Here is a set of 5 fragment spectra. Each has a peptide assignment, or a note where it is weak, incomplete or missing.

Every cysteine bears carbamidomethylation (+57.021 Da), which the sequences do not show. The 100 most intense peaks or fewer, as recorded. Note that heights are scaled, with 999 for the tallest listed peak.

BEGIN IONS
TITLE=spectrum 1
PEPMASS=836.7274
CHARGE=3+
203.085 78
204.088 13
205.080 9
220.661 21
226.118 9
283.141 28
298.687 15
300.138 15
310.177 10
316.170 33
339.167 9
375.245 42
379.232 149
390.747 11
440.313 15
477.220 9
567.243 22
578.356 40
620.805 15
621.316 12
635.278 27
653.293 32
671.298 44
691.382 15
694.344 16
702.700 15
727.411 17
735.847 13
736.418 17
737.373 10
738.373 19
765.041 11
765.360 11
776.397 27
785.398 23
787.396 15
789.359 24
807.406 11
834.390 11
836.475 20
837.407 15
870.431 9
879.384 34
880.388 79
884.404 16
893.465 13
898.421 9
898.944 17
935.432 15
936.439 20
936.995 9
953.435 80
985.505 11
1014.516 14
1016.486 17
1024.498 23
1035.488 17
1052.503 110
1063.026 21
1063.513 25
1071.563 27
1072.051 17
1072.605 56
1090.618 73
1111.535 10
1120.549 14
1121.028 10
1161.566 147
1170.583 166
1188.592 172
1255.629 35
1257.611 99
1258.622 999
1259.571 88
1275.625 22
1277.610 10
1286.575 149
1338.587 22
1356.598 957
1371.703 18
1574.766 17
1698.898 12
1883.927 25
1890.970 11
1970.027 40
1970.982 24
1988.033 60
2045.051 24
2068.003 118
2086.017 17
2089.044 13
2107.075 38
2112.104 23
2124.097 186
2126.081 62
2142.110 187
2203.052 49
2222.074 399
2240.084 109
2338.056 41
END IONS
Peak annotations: 440.313 [y(3) +PR[+6.0201]R[+6.0201]], 220.661 [y(3)(2+)], 694.344 [y(5) +SS[+79.9663]], 1286.575 [y(11)], 834.390 [y(15)(2+)], 2338.056 [y(23)], 298.687 [y(5)-H3PO4(2+)], 339.167 [y(5)-NH3(2+)], 390.747 [y(7)-H3PO4(2+)], 1188.592 [y(11)-H3PO4], 635.278 [y(11)-NH3(2+)], 785.398 [y(15)-H3PO4(2+)], 2086.017 [y(21)-H3PO4], 2240.084 [y(23)-H3PO4], 1120.549 [y(23)-H3PO4(2+)]
Rank 1: VAPGPSSGSTPGQVPGSS[+79.9663]ALSS[+79.9663]PR[+6.0201]R[+6.0201] - low, 45%; VAPGPSSGSTPGQVPGS[+79.9663]SALSS[+79.9663]PR[+6.0201]R[+6.0201] - very low, 30%; VAPGPSSGSTPGQVPGSS[+79.9663]ALS[+79.9663]SPR[+6.0201]R[+6.0201] - very low, 10%; VAPGPSSGSTPGQVPGS[+79.9663]SALS[+79.9663]SPR[+6.0201]R[+6.0201] - very low, 5%

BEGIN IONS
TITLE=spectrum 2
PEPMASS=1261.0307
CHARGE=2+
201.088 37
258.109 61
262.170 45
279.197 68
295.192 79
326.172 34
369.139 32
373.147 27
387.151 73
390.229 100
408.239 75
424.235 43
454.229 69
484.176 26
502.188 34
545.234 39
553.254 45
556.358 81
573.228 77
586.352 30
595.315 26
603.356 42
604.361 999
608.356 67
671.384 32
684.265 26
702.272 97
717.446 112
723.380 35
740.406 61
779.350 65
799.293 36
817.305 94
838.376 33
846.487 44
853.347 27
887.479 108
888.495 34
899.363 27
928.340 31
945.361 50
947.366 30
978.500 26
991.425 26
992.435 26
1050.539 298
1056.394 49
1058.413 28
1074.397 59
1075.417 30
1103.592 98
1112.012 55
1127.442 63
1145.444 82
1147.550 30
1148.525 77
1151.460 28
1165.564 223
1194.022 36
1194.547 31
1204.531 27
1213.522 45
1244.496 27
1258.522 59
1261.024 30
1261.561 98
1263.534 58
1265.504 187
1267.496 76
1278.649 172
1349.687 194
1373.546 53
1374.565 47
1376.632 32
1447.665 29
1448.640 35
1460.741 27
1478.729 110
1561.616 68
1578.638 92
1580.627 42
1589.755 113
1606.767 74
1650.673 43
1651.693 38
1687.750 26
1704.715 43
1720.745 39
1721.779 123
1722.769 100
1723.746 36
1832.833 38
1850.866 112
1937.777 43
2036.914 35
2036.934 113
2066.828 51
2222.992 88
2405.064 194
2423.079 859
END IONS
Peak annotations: 295.192 [y(3) +SGK[+4.0251]], 424.235 [y(4) +E], 556.358 [y(5) +K[+4.0251]], 671.384 [y(6) +D], 838.376 [y(7) +S[+79.9663]], 1148.525 [y(9) +YF], 1263.534 [y(10) +D], 1376.632 [y(11) +L], 1447.665 [y(12) +A], 201.088 [b(2) +AE], 258.109 [b(3) +G], 387.151 [b(4) +E], 573.228 [b(5) +W], 702.272 [b(6) +E], 817.305 [b(7) +D], 945.361 [b(8) +Q], 1074.397 [b(9) +E], 1145.444 [b(10) +A], 1258.522 [b(11) +L], 1373.546 [b(12) +D], 740.406 [y(7)-H3PO4], 887.479 [y(8)-H3PO4], 1050.539 [y(9)-H3PO4], 1165.564 [y(10)-H3PO4], 1278.649 [y(11)-H3PO4], 1349.687 [y(12)-H3PO4], 1478.729 [y(13)-H3PO4], 1606.767 [y(14)-H3PO4], 1687.750 [y(14)-NH3], 1721.779 [y(15)-H3PO4], 1850.866 [y(16)-H3PO4], 2036.934 [y(17)-H3PO4], 2222.992 [y(19)-H3PO4], 1112.012 [y(19)-H3PO4(2+)], 369.139 [b(4)-H2O], 684.265 [b(6)-H2O], 799.293 [b(7)-H2O], 928.340 [b(8)-NH3], 1056.394 [b(9)-H2O], 1127.442 [b(10)-H2O], 545.234 [a(5)], 262.170 [int(K[+4.0251]E)], 1722.769 [y(15)-H3PO4+i]
Rank 1: AEGEWEDQEALDYFS[+79.9663]DK[+4.0251]ESGK[+4.0251] - very high, 99%
Calculated mass: 2520.0457 Da | Precursor error: +0.4 ppm | Bonds covered: 16 of 20

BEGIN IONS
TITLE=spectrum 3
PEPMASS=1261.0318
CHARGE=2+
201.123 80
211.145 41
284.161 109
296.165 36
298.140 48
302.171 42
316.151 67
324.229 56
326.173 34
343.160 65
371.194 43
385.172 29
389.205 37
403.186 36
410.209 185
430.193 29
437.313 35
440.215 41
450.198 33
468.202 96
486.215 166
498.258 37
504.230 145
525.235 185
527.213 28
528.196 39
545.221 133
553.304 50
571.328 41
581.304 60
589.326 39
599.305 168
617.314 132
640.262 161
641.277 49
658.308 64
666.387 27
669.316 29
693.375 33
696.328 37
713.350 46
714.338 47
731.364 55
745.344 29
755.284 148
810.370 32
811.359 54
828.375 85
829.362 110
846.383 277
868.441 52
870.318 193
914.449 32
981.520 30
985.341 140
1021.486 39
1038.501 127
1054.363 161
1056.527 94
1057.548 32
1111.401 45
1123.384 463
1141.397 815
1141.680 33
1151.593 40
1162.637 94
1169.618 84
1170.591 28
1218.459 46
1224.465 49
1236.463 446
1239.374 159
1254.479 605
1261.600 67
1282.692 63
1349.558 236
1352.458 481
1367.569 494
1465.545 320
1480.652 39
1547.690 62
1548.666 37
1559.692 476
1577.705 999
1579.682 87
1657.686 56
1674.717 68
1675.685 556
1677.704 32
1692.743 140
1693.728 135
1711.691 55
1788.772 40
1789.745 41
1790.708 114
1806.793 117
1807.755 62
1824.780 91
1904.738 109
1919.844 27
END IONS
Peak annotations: 296.165 [y(2) +DR[+6.0201]], 410.209 [y(3) +N], 525.235 [y(4) +D], 640.262 [y(5) +D], 755.284 [y(6) +D], 870.318 [y(7) +D], 985.341 [y(8) +D], 1239.374 [y(10) +SS[+79.9663]], 1352.458 [y(11) +L], 1465.545 [y(12) +I], 1675.685 [y(14) +PI], 1790.708 [y(15) +D], 1904.738 [y(16) +N], 302.171 [b(3) +TSL], 389.205 [b(4) +S], 504.230 [b(5) +D], 617.314 [b(6) +L], 731.364 [b(7) +N], 846.383 [b(8) +D], 1056.527 [b(10) +PI], 1282.692 [b(12) +IL], 1054.363 [y(9)-H3PO4], 1141.397 [y(10)-H3PO4], 1254.479 [y(11)-H3PO4], 1367.569 [y(12)-H3PO4], 1480.652 [y(13)-H3PO4], 1577.705 [y(14)-H3PO4], 1692.743 [y(15)-H3PO4], 1919.844 [y(17)-H3PO4], 284.161 [b(3)-H2O], 371.194 [b(4)-H2O], 486.215 [b(5)-H2O], 599.305 [b(6)-H2O], 713.350 [b(7)-H2O], 714.338 [b(7)-NH3], 828.375 [b(8)-H2O], 829.362 [b(8)-NH3], 1038.501 [b(10)-H2O], 1151.593 [b(11)-H2O], 201.123 [int(SL)], 211.145 [int(PI)], 298.140 [int(LSD-H2O)], 316.151 [int(LSD)], 324.229 [int(PII)], 326.173 [int(DPI)], 343.160 [int(DLN)], 403.186 [int(SLSD)], 430.193 [int(SDLN)], 437.313 [int(PIIL)], 440.215 [int(LNDP)]
Rank 1: TSLSDLNDPIILSS[+79.9663]DDDDDNDR[+6.0201] - very high, 98%
Calculated mass: 2520.0484 Da | Precursor error: +0.3 ppm | Bonds covered: 16 of 21

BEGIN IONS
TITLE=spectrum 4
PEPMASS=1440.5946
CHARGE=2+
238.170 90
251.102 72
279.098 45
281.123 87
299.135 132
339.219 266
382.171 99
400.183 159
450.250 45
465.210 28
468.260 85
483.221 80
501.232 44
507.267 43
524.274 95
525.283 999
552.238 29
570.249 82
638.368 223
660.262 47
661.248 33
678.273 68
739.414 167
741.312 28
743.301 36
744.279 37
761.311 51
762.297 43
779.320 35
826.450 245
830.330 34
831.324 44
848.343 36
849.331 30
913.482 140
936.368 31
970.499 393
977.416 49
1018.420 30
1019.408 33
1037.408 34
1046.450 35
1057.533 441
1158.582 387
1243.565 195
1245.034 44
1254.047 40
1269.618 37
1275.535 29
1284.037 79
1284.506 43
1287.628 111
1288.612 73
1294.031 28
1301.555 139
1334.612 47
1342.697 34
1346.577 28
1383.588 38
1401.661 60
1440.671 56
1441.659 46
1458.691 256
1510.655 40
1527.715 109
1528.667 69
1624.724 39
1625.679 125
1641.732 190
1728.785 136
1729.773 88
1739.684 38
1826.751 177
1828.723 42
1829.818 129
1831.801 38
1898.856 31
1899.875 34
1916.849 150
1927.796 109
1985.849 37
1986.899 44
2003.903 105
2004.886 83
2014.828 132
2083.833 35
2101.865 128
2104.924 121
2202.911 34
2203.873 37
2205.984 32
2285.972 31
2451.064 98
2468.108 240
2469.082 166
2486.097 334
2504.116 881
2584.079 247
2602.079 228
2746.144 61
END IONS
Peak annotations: 238.170 [y(2) +SK[+4.0251]], 339.219 [y(3) +T], 468.260 [y(4) +E], 525.283 [y(5) +G], 638.368 [y(6) +I], 739.414 [y(7) +T], 826.450 [y(8) +S], 913.482 [y(9) +S], 970.499 [y(10) +G], 1057.533 [y(11) +S], 1158.582 [y(12) +T], 1287.628 [y(13) +E], 1401.661 [y(14) +N], 1458.691 [y(15) +G], 1625.679 [y(16) +S[+79.9663]], 1826.751 [y(18) +SN], 1927.796 [y(19) +T], 2014.828 [y(20) +S], 2101.865 [y(21) +S], 2202.911 [y(22) +T], 2602.079 [y(26)], 1301.555 [y(26)(2+)], 279.098 [b(2) +DY], 678.273 [b(6)], 779.320 [b(7) +T], 450.250 [y(4)-H2O], 507.267 [y(5)-H2O], 1269.618 [y(13)-H2O], 1527.715 [y(16)-H3PO4], 1641.732 [y(17)-H3PO4], 1728.785 [y(18)-H3PO4], 1829.818 [y(19)-H3PO4], 1916.849 [y(20)-H3PO4], 2003.903 [y(21)-H3PO4], 2083.833 [y(21)-H2O], 2104.924 [y(22)-H3PO4], 2205.984 [y(23)-H3PO4], 2285.972 [y(23)-H2O], 2504.116 [y(26)-H3PO4], 2584.079 [y(26)-H2O], 660.262 [b(6)-H2O], 661.248 [b(6)-NH3], 761.311 [b(7)-H2O], 762.297 [b(7)-NH3], 848.343 [b(8)-H2O], 849.331 [b(8)-NH3], 936.368 [b(9)-NH3], 1037.408 [b(10)-NH3], 251.102 [a(2)], 281.123 [int(PSN-H2O)], 299.135 [int(PSN)], 400.183 [int(PSNT)], 501.232 [int(PSNTT)]
Rank 1: DYPSNTTSSTSNS[+79.9663]GNETSGSSTIGETSK[+4.0251] - very high, 98%
Calculated mass: 2879.1768 Da | Precursor error: -0.7 ppm | Bonds covered: 21 of 27

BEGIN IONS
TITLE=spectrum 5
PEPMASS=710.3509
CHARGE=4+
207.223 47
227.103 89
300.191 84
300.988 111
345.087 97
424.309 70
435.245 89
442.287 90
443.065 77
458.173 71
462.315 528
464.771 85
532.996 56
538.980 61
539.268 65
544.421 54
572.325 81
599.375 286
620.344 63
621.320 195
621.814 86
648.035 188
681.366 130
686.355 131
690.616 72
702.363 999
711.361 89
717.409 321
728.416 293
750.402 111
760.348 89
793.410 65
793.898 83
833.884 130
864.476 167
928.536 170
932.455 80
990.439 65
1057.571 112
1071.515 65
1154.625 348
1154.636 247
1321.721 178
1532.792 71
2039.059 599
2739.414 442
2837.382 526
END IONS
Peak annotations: 462.315 [y(4)], 599.375 [y(5) +H], 300.191 [y(5)(2+)], 728.416 [y(6) +E], 928.536 [y(8) +SI], 464.771 [y(8)(2+)], 1057.571 [y(9) +E], 1154.625 [y(10) +P], 750.402 [y(13)(2+) +PTF], 2039.059 [y(17)], 435.245 [b(4)], 702.363 [b(7)-H3PO4], 621.320 [b(11)-H3PO4(2+)], 760.348 [b(13)-H2O(2+)], 793.898 [b(14)-H3PO4(2+)], 833.884 [b(14)-H2O(2+)], 990.439 [b(17)-H2O(2+)], 1071.515 [b(19)-H3PO4(2+)], 227.103 [int(PE)]
Rank 1: R[+6.0201]GSQPST[+79.9663]PR[+6.0201]LS[+79.9663]PTFPESIEHPLAR[+6.0201] - moderate, 75%; R[+6.0201]GSQPS[+79.9663]TPR[+6.0201]LS[+79.9663]PTFPESIEHPLAR[+6.0201] - very low, 15%

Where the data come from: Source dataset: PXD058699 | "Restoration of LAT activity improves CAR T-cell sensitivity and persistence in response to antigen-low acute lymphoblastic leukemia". Sample source (organism): Homo sapiens. Protein cleavage by trypsin. Data acquired on Q Exactive HF-X. These are deconvoluted peaks, so an ion of higher charge, the precursor included, can appear at its 1+ m/z.